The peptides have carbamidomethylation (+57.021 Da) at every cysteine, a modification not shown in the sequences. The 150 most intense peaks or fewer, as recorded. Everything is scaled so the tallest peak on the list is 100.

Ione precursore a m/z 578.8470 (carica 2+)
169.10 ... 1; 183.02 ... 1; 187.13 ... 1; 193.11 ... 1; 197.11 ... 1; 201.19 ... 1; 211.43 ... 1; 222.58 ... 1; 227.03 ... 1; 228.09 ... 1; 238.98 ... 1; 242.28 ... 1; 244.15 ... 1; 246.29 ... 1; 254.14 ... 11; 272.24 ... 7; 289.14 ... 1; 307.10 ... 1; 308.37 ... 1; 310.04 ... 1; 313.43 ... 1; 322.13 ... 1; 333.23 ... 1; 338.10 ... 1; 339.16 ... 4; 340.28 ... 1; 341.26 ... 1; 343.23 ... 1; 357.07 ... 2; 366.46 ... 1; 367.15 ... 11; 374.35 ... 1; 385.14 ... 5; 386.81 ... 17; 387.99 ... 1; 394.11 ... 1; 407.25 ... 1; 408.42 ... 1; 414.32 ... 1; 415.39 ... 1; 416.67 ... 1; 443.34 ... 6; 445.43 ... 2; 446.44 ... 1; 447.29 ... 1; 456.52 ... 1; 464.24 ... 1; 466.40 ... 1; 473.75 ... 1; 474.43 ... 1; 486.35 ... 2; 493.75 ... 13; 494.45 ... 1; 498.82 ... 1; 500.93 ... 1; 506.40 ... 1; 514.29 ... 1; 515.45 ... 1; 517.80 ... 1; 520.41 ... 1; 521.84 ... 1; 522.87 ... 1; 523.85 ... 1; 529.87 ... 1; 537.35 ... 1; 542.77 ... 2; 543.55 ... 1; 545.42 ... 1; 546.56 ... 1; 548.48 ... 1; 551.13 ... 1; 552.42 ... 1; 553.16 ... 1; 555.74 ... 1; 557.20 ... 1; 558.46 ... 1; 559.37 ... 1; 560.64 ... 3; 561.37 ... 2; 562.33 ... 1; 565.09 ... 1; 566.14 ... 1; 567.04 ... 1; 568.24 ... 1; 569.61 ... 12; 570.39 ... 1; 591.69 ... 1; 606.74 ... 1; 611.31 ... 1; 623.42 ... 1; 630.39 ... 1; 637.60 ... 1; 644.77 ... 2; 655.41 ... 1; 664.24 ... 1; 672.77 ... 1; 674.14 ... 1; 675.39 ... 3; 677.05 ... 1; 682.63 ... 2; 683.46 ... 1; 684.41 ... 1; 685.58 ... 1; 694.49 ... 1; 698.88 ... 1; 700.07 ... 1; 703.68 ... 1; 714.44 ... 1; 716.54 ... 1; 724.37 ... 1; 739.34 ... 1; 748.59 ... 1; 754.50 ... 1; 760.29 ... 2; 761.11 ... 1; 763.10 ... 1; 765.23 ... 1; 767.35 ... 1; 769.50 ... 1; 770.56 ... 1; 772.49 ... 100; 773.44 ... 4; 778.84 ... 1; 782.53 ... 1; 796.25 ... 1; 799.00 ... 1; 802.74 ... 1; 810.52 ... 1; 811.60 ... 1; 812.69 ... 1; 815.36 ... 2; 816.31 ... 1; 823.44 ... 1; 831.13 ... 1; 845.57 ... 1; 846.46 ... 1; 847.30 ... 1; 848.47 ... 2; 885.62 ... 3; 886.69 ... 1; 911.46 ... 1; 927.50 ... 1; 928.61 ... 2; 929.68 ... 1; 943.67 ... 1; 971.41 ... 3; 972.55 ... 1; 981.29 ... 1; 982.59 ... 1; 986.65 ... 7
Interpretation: AVTIPVMAKAR (confident, 99%)
PTMs: none
Calculated monoisotopic mass: 1155.6798 Da
Mass error: -0.3 ppm
Matched intensity: 65%
Backbone bonds with an ion: 5 of 10
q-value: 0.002
Precursor neutral mass: 1155.679 Da
Order not shown by the fragments: A1-V2, V6-M7, A8-R11
Peak labels:
  445.43 y4
  675.39 y6
  772.49 y7
  386.81 y7²⁺
  885.62 y8
  443.34 y8²⁺
  986.65 y9
  493.75 y9²⁺
  272.24 b3
  254.14 b3-H2O
  367.15 b4-H2O
  569.61 prec-H2O²⁺
  446.44 y4 13C
  773.44 y7 13C
  886.69 y8 13C

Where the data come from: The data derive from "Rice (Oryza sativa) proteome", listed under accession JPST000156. The sample material stems from Oryza sativa. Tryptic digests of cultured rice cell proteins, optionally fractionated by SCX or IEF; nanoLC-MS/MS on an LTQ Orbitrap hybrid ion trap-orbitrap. Conditions of this sample: material: undifferentiated cultured cells; extract: tryptic digest. The digesting enzyme was trypsin. MS instrument: LTQ Orbitrap. MS2 resolution: low (0.5 m/z tolerance).